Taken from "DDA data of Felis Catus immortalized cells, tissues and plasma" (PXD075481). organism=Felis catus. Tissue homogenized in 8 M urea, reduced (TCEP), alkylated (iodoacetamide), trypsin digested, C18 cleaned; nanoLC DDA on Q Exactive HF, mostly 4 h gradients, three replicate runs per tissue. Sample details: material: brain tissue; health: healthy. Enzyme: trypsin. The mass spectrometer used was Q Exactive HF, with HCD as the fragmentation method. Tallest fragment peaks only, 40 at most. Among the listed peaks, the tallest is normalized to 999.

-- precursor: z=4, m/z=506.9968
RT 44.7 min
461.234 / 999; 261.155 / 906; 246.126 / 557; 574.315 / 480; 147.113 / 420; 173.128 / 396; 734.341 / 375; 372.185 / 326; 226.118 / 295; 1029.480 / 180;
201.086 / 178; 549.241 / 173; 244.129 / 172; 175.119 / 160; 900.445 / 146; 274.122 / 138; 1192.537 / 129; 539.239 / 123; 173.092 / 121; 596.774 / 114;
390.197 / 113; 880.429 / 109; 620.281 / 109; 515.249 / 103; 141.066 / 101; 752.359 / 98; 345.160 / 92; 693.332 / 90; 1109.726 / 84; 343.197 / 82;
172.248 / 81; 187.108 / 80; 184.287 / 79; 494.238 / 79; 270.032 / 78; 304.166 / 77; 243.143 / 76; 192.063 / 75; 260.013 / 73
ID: KVDKNDEAEYVC(cam)IAENK [0.99]
PTMs: carbamidomethylation on C12 | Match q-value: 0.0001 | Neutral mass: 2023.958 Da
Fragment matches:
461.234 / 999 (y4); 261.155 / 906 (y2); 246.126 / 557 (int C(cam)I-CO); 574.315 / 480 (y5); 147.113 / 420 (y1); 173.128 / 396 (unknown); 734.341 / 375 (y6); 372.185 / 326 (y3-H2O); 226.118 / 295 (unknown); 1029.480 / 180 (b9);
201.086 / 178 (int EA); 549.241 / 173 (unknown); 244.129 / 172 (y2-NH3); 175.119 / 160 (unknown); 900.445 / 146 (b8); 274.122 / 138 (int C(cam)I); 1192.537 / 129 (b10); 539.239 / 123 (unknown); 173.092 / 121 (int EA-CO); 596.774 / 114 (b10++);
390.197 / 113 (y3); 880.429 / 109 (unknown); 620.281 / 109 (unknown); 515.249 / 103 (b9++); 141.066 / 101 (unknown); 752.359 / 98 (unknown); 345.160 / 92 (int C(cam)IA); 693.332 / 90 (unknown); 1109.726 / 84 (unknown); 343.197 / 82 (b3);
172.248 / 81 (unknown); 187.108 / 80 (unknown); 184.287 / 79 (unknown); 494.238 / 79 (unknown); 270.032 / 78 (unknown); 304.166 / 77 (unknown); 243.143 / 76 (y2-H2O); 192.063 / 75 (unknown); 260.013 / 73 (unknown)